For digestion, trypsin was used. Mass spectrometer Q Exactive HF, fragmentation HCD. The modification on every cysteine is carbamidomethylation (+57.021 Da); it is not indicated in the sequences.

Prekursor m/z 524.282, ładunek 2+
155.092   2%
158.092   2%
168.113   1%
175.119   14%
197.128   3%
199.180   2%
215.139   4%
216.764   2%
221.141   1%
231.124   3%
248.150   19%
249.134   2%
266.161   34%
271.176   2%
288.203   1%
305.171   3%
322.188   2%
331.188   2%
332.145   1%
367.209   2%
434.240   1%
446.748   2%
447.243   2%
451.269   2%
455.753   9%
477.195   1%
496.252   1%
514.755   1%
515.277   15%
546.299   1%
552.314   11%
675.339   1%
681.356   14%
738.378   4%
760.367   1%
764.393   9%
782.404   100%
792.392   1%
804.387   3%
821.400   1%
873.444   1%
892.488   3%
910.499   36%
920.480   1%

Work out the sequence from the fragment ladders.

From precursor m/z 524.282 and charge 2+, the neutral mass comes to 1046.549 Da.

The y-ion series, read from the C-terminus, with a start of 19.018 (water plus a proton):
y1 175.119: +156.101 = R
y2 288.203: +113.084 = L/I
y3 451.269: +163.066 = Y
y4 552.314: +101.045 = T
y5 681.356: +129.042 = E
y6 782.404: +101.048 = T
y7 910.499: +128.095 = K
The whole peptide (MH+) lies 137.06 above the last y ion, matching H

In the b series, reading runs from the N-terminus and begins at a proton (1.007):
b2 266.161: +265.154 = a gap that could be H + K
b3 367.209: +101.048 = T
b4 496.252: +129.043 = E
b6 760.367: +264.115 = a gap that could be T + Y
b7 873.444: +113.077 = L/I
Delta (MH+ - H2O - last b): 156.10 = R

The peptide in the match is HKTETYLR, at 1046.551 Da by calculation. Note that the steps do not separate L from I.

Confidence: very high, 99%
Peak identities:
| m/z | ion |
|---|---|
| 158.092 | y1-NH3 |
| 175.119 | y1 |
| 248.150 | b2-H2O |
| 249.134 | b2-NH3 |
| 266.161 | b2 |
| 271.176 | y2-NH3 |
| 288.203 | y2 |
| 332.145 | internal TET |
| 367.209 | b3 |
| 434.240 | y3-NH3 |
| 446.748 | y7-H2O^2 |
| 447.243 | y7-NH3^2 |
| 451.269 | y3 |
| 455.753 | y7^2 |
| 496.252 | b4 |
| 515.277 | precursor-H2O^2 |
| 552.314 | y4 |
| 681.356 | y5 |
| 760.367 | b6 |
| 764.393 | y6-H2O |
| 782.404 | y6 |
| 873.444 | b7 |
| 892.488 | y7-H2O |
| 910.499 | y7 |